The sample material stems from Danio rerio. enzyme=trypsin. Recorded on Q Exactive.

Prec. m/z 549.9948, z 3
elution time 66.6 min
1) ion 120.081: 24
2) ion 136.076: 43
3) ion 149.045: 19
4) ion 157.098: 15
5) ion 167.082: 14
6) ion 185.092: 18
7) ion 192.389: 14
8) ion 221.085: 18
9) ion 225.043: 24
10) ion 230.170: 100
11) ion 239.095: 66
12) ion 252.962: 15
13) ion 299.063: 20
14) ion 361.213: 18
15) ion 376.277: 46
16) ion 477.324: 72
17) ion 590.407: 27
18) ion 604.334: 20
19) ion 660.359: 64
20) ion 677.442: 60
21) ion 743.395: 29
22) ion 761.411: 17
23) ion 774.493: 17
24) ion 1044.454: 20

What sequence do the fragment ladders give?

The neutral mass is 1646.963 Da for the 3+ precursor at m/z 549.9948.

y ladder, starting at 19.018 for water plus a proton, read from the C-terminus:
y1 376.277: +357.259 = K(+229.16)
y2 477.324: +101.047 = T
y3 590.407: +113.083 = L/I
y4 677.442: +87.035 = S
y5 774.493: +97.051 = P
From the final y ion to the full peptide (MH+): 873.48 = an unread stretch

In the b series, reading runs from the N-terminus and begins at a proton (1.007):
b1 361.213: +360.206 = M with the terminal +229.16
b 660.359: +299.146 = perhaps L/I + W (order unknown)
b 761.411: +101.052 = T

Joining the ladders at b 761.411 and y 774.493: 113.07 = L/I

From these steps alone: (+229.16)-M[299.146 Da]TLPSLTK(+229.16). Read L as L or I.

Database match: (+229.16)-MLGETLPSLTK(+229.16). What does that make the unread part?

LGE weighs 299.148, for the gap of 299.146.
The whole peptide comes to 1646.968 Da, against 1646.963 measured.

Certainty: 0.99
Peaks accounted for: y1 at 376.28; y2 at 477.32; y3 at 590.41; y4 at 677.44; y5 at 774.49; b1 at 361.21; b4 at 660.36; b5 at 761.41; b5-H2O at 743.40; int. PS-CO at 157.10; int. PS-H2O at 167.08; int. PS at 185.09; cleaved tag at 230.17